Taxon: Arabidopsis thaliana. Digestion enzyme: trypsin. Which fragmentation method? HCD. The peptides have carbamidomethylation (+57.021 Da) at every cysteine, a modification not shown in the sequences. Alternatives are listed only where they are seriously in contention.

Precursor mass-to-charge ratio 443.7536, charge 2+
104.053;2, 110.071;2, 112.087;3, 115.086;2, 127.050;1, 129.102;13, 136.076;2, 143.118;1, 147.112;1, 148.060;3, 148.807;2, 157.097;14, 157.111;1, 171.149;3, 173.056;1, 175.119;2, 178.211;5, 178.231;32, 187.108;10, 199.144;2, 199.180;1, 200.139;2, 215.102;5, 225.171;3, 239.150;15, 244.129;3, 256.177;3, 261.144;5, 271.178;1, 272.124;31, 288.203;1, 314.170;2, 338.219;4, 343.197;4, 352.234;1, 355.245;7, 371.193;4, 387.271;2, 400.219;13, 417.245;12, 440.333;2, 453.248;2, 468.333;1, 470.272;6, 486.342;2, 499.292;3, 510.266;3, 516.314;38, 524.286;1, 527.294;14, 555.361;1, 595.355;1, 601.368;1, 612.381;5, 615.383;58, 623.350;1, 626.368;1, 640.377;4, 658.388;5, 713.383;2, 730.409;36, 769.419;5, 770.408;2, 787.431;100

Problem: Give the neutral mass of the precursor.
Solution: 885.493 Da, the result of (m/z minus 1.00728) times 2.

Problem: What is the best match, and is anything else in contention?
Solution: VGDVVRLE 99%

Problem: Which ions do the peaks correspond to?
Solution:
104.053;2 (n/a), 110.071;2 (n/a), 112.087;3 (Imm-R-NH3), 115.086;2 (n/a), 127.050;1 (n/a), 129.102;13 (a2), 136.076;2 (n/a), 143.118;1 (n/a), 147.112;1 (n/a), 148.060;3 (y1), 148.807;2 (n/a), 157.097;14 (b2), 157.111;1 (n/a), 171.149;3 (internal VV-CO), 173.056;1 (internal GD), 175.119;2 (n/a), 178.211;5 (n/a), 178.231;32 (n/a), 187.108;10 (internal DV-CO), 199.144;2 (internal VV), 199.180;1 (n/a), 200.139;2 (n/a), 215.102;5 (internal DV), 225.171;3 (n/a), 239.150;15 (n/a), 244.129;3 (a3), 256.177;3 (internal VR), 261.144;5 (y2), 271.178;1 (n/a), 272.124;31 (b3), 288.203;1 (n/a), 314.170;2 (internal DVV), 338.219;4 (n/a), 343.197;4 (a4), 352.234;1 (n/a), 355.245;7 (internal VVR), 371.193;4 (b4), 387.271;2 (n/a), 400.219;13 (y3-NH3), 417.245;12 (y3), 440.333;2 (n/a), 453.248;2 (n/a), 468.333;1 (n/a), 470.272;6 (internal DVVR), 486.342;2 (n/a), 499.292;3 (y4-NH3), 510.266;3 (n/a), 516.314;38 (y4), 524.286;1 (n/a), 527.294;14 (n/a), 555.361;1 (n/a), 595.355;1 (n/a), 601.368;1 (n/a), 612.381;5 (n/a), 615.383;58 (y5), 623.350;1 (n/a), 626.368;1 (n/a), 640.377;4 (n/a), 658.388;5 (n/a), 713.383;2 (y6-NH3), 730.409;36 (y6), 769.419;5 (y7-H2O), 770.408;2 (y7-NH3), 787.431;100 (y7)

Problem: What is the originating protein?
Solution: Small ribosomal subunit protein uS17c (RPS17, P16180), residues 100 to 107; number of other genes with the same peptide: 1.

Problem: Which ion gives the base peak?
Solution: The ion y7 accounts for m/z 787.431: the last 7 residues (GDVVRLE), charge 1+.

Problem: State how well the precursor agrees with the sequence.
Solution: The deviation from the calculated m/z of 443.7533 is +0.8 ppm.

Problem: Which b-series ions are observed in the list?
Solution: b2, b3 and b4.